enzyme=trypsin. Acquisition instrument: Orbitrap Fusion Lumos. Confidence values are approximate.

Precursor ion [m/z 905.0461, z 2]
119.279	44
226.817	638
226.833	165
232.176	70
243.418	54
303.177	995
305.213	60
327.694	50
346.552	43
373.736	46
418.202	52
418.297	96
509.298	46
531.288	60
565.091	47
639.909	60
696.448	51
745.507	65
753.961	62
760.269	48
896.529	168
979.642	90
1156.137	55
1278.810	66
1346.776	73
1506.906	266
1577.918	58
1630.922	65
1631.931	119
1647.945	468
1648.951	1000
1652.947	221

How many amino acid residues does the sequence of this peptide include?
Length: 9 residues.

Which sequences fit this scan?
[TMTpro]-IK[TMTpro]EWILDQR [very strong, 98%]

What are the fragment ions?
303.177 -> y(2), 1506.906 -> b(7), 896.529 -> precursor-NH3²⁺, 418.297 -> b(1), 979.642 -> b(3), 1278.810 -> b(5), 753.961 -> b(7)²⁺, 531.288 -> y(4), 639.909 -> b(5)²⁺, 305.213 -> whole tag, 418.202 -> y(3), 696.448 -> b(6)²⁺

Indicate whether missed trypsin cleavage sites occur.
Missed cleavage count: 1; located after K2.

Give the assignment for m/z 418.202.
m/z 418.202 is y(3): the last 3 residues (DQR), charge 1+.